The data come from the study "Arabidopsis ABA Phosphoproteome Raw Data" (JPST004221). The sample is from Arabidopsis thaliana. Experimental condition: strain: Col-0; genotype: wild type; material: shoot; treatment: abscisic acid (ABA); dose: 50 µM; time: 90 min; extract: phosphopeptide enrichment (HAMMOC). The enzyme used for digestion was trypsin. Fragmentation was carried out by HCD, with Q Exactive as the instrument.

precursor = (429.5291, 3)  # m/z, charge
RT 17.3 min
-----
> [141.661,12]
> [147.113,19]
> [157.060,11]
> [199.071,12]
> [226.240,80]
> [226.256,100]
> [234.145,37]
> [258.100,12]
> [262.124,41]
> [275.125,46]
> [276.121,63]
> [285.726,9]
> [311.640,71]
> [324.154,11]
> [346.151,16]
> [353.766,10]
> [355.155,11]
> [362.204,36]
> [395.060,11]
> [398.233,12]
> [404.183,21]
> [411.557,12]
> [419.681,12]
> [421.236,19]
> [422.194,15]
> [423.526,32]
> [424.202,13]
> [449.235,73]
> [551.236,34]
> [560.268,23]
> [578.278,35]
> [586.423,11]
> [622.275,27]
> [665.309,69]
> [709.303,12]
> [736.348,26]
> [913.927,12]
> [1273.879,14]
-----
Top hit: HHFEASESGASK, 99%
Precursor error: -2.5 ppm; Intensity explained: 64%; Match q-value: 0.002; Measured neutral mass: 1285.565 Da; Peptide ends: one end was not made by the enzyme; Order not fixed by the main ion series: G9-A10
Peak assignments: y1 147.113, y2 234.145, y4 362.204, y5 449.235, y6 578.278, y7 665.309, y8 736.348, b2 275.125, b3 422.194, b4 551.236, b4^2+ 276.121, b5 622.275, b5^2+ 311.640, b6 709.303, b6^2+ 355.155, b7^2+ 419.681, y6-H2O 560.268, y7-H2O^2+ 324.154, b3-H2O 404.183, b6-H2O^2+ 346.151, precursor-H2O^3+ 423.526